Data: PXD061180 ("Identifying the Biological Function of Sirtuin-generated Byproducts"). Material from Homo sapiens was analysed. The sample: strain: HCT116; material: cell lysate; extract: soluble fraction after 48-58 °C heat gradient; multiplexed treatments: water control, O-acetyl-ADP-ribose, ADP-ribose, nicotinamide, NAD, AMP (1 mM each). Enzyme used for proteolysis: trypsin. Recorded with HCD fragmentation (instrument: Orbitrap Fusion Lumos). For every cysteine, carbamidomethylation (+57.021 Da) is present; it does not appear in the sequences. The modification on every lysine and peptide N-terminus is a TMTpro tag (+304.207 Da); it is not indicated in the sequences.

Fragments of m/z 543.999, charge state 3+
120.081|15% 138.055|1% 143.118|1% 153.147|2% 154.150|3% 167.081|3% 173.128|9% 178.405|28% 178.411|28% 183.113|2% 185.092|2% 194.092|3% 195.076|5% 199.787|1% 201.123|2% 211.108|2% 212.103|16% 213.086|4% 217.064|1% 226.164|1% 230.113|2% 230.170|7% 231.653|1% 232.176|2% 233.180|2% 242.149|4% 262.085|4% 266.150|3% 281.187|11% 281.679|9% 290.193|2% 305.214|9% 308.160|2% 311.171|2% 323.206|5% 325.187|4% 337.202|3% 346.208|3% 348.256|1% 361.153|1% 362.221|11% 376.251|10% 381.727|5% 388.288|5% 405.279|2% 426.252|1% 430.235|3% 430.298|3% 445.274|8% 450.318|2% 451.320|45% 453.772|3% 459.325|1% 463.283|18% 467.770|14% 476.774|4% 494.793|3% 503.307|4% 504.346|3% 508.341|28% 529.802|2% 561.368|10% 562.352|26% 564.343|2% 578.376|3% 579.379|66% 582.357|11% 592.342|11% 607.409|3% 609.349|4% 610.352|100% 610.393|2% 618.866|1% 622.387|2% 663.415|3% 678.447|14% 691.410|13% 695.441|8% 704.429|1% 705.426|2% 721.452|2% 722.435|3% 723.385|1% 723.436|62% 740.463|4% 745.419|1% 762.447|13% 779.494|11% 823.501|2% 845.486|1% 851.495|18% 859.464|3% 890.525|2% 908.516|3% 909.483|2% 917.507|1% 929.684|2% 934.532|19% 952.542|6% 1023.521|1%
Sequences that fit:
1. ASFLQTVQK | 0.99
Calculated mass: 1628.9747 Da | Intensity explained: 64% | Bond coverage: 8 of 8 | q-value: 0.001 | Species: Homo sapiens | Precursor neutral mass: 1628.975 Da
Peak identities:
* 120.081 = imm F
* 173.128 = TV-CO internal
* 183.113 = TV-H2O internal
* 201.123 = TV internal
* 212.103 = QT-H2O internal
* 226.164 = y1++
* 230.113 = QT internal
* 242.149 = LQ internal
* 281.679 = y2-NH3++
* 290.193 = y2++
* 305.214 = tag ion
* 348.256 = a1
* 376.251 = b1
* 445.274 = b2-H2O
* 451.320 = y1
* 463.283 = b2
* 561.368 = y2-H2O
* 562.352 = y2-NH3
* 579.379 = y2
* 582.357 = a3
* 592.342 = b3-H2O
* 610.352 = b3
* 618.866 = y8-H2O++
* 678.447 = y3
* 695.441 = a4
* 705.426 = b4-H2O
* 723.436 = b4
* 779.494 = y4
* 823.501 = a5
* 851.495 = b5
* 890.525 = y5-NH3
* 934.532 = b6-H2O
* 952.542 = b6